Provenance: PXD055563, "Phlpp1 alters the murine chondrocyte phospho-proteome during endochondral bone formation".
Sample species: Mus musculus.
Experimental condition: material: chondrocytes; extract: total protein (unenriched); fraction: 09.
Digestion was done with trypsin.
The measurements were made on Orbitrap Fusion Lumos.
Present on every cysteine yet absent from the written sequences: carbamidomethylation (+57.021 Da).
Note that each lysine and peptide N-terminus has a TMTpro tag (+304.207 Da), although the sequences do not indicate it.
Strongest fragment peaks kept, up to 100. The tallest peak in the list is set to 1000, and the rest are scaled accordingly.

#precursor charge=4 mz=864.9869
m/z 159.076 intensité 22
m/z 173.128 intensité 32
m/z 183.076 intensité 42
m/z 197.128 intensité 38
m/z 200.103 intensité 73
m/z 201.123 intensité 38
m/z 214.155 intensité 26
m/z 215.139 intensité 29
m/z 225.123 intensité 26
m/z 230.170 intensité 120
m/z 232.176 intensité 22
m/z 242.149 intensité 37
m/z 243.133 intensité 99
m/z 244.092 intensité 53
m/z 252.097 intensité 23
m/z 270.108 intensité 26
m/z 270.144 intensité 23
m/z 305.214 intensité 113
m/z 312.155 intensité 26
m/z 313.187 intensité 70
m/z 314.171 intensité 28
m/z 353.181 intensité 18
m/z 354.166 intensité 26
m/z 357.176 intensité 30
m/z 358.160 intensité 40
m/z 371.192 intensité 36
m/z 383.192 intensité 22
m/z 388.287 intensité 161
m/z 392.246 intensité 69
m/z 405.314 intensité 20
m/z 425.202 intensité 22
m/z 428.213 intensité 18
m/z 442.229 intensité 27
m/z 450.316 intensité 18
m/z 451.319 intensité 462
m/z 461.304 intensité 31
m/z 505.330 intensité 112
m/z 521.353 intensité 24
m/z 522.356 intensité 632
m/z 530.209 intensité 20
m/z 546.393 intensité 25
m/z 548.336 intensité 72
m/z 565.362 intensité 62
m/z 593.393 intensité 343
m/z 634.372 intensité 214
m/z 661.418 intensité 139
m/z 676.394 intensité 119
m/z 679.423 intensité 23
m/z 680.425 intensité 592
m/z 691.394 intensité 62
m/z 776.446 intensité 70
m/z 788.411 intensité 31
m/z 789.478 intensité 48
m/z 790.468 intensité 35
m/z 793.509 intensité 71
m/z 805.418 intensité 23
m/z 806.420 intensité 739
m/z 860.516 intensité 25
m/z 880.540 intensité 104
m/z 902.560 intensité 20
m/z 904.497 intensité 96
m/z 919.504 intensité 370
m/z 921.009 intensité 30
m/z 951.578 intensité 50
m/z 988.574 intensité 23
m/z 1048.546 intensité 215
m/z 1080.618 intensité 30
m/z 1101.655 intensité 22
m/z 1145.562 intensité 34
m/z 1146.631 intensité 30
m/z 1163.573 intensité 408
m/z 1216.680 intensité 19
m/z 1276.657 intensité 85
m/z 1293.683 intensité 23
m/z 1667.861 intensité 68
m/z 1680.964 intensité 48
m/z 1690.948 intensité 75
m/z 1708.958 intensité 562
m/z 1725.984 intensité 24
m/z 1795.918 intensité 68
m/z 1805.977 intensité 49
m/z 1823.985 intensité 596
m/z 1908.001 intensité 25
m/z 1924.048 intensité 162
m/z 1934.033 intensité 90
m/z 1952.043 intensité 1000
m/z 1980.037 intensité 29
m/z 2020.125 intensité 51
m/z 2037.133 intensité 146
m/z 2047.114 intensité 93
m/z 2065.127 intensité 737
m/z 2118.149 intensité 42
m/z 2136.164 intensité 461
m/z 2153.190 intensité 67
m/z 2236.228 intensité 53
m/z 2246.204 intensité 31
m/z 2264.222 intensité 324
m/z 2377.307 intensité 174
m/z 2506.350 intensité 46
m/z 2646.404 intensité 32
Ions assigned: 451.319 (y1+), 522.356 (y2+), 593.393 (y3+), 680.425 (y4+), 793.509 (y5+), 880.540 (y6+), 951.578 (y7+), 1080.618 (y8+), 392.246 (b1+), 505.330 (b2+), 634.372 (b3+), 691.394 (b4+), 806.420 (b5+), 919.504 (b6+), 1048.546 (b7+), 1163.573 (b8+), 1276.657 (b9+), 1708.958 (b10+), 1823.985 (b11+), 1952.043 (b12+), 2065.127 (b13+), 2136.164 (b14+), 2264.222 (b15+), 2377.307 (b16+), 2506.350 (b17+), 788.411 (b5-H2O+), 1145.562 (b8-H2O+), 1690.948 (b10-H2O+), 1805.977 (b11-H2O+), 1934.033 (b12-H2O+), 2047.114 (b13-H2O+), 2118.149 (b14-H2O+), 2246.204 (b15-H2O+), 2646.404 (b19-H2O+), 1680.964 (a10+), 1924.048 (a12+), 2037.133 (a13+), 2236.228 (a15+), 159.076 (int AS), 173.128 (int SL-CO), 200.103 (int AQ), 201.123 (int SL), 214.155 (int QI-CO), 215.139 (int LE-CO), 225.123 (int LE-H2O), 242.149 (int QI), 243.133 (int LE), 244.092 (int DQ), 313.187 (int QIA), 314.171 (int LEA), 353.181 (int QLE-H2O), 357.176 (int DQI), 358.160 (int DLE), 371.192 (int QLE), 428.213 (int DQIA), 442.229 (int AQLE), 546.393 (int LK), 548.336 (int KD), 661.418 (int DLK), 676.394 (int KDQ), 776.446 (int DLKD), 789.478 (int LKDQ), 305.214 (whole tag)
Best hit: SLEGDLEDLKDQIAQLEASLSAAK
Chance of being right: 0.99
Not ruled out: none
Mods: only the fixed ones; Monoisotopic mass: 3455.9181 Da; Bonds covered: 23 of 23; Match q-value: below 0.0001; Protein match: Lamin-B1 (Lmnb1, P14733); Taxon: Mus musculus; Residues whose order the peaks leave open: none